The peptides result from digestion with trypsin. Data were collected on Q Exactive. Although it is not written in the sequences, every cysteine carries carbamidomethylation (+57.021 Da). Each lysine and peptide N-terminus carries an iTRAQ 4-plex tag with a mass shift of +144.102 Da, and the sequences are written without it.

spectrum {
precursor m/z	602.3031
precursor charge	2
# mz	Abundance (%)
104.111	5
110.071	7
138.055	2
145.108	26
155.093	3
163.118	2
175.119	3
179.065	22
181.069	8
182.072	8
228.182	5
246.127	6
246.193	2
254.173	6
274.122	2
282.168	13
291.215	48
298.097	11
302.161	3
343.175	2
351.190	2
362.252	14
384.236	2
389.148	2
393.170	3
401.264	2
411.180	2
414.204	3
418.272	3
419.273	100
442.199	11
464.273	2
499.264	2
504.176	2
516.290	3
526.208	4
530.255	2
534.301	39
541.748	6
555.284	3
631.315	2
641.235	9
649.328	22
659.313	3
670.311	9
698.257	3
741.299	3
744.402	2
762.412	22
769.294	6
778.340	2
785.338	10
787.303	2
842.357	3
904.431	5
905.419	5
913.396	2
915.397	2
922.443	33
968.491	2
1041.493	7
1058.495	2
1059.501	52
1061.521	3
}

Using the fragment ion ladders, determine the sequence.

The neutral mass is 1202.592 Da for the 2+ precursor at m/z 602.3031.

y series from the C-terminal end, starting value H2O + H+ (19.018):
y1 291.215: +272.197 = K(+144.10)
y2 362.252: +71.037 = A
y3 419.273: +57.021 = G
y4 534.301: +115.028 = a mass that would fit D
y5 649.328: +115.027 = D
y6 762.412: +113.084 = L/I
y7 922.443: +160.031 = C(+57.02)
Last y ion to whole peptide (MH+): 281.16 = H with the terminal +144.10

b series, read from the N-terminus, beginning at a proton (1.007):
b1 282.168: +281.161 = H with the terminal +144.10
b2 442.199: +160.031 = C(+57.02)
b3 555.284: +113.085 = L/I
b4 670.311: +115.027 = D
b5 785.338: +115.027 = a mass that would fit D
b6 842.357: +57.019 = G
b7 913.396: +71.039 = A
Whole peptide (MH+, less water) minus the last b ion: 272.19 = K(+144.10)

Reading, N- to C-terminus: HCLD<gap 115.027>GAK (unresolved stretches are given as masses). Any L could be I.

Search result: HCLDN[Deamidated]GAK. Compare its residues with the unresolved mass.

115.027 = N[Deamidated] (calculated 115.027)
The whole peptide comes to 1202.596 Da, against 1202.592 measured.

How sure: near certain
Annotation:
m/z 110.071: Imm-H
m/z 145.108: intact tag
m/z 246.127: internal CL-CO
m/z 254.173: a1
m/z 274.122: internal CL
m/z 282.168: b1
m/z 291.215: y1
m/z 362.252: y2
m/z 389.148: internal CLD
m/z 393.170: b5^2
m/z 401.264: y3-H2O
m/z 414.204: a2
m/z 419.273: y3
m/z 442.199: b2
m/z 504.176: internal CLDN[Deamidated]
m/z 516.290: y4-H2O
m/z 534.301: y4
m/z 555.284: b3
m/z 631.315: y5-H2O
m/z 649.328: y5
m/z 670.311: b4
m/z 744.402: y6-H2O
m/z 762.412: y6
m/z 785.338: b5
m/z 842.357: b6
m/z 904.431: y7-H2O
m/z 905.419: y7-NH3
m/z 913.396: b7
m/z 922.443: y7